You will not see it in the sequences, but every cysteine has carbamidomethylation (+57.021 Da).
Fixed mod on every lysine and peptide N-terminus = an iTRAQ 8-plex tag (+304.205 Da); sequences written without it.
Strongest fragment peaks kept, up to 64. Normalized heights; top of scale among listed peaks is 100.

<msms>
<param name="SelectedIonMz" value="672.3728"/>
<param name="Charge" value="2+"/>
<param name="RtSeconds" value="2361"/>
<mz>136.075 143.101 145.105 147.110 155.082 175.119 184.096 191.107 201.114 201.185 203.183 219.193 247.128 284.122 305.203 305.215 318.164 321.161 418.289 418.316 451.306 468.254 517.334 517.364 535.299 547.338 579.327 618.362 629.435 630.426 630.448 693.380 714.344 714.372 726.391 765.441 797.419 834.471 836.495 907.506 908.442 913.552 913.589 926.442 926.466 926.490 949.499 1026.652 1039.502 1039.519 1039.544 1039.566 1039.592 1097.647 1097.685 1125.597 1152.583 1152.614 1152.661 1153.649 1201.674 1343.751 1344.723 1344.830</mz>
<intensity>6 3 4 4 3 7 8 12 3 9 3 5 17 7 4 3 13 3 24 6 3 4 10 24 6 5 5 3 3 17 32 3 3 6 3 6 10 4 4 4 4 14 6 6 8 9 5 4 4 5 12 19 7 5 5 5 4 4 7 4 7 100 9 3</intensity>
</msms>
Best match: LEAFAAVYR, high
PTMs: only the fixed ones
Monoisotopic mass: 1342.7552 Da
Share of listed intensity explained: 35%
Cleavages seen: 7 of 8
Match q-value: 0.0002
Protein match: 40S ribosomal protein S7 (Ahy_B05g075091, A0A444Z0F7)
Position in protein: 222-230
Precursor neutral mass: 1342.731 Da
Annotated peaks: 136.075 [immonium Y], 175.119 [y(1)], 305.215 [whole tag], 321.161 [y(2)-17], 418.289 [b(1)], 547.338 [b(2)], 579.327 [y(5)], 618.362 [b(3)], 726.391 [y(6)], 765.441 [b(4)], 797.419 [y(7)], 836.495 [b(5)], 907.506 [b(6)], 908.442 [y(8)-18], 926.466 [y(8)], 1343.751 [prec]

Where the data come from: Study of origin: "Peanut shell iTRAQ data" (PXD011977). The sample was taken from Arachis hypogaea. The sample: run type: fraction series; material: shell; extract: high-pH reversed-phase peptide fraction; itraq channels: mixed treatment conditions. Enzyme used for proteolysis: trypsin. Spectra from TripleTOF 5600.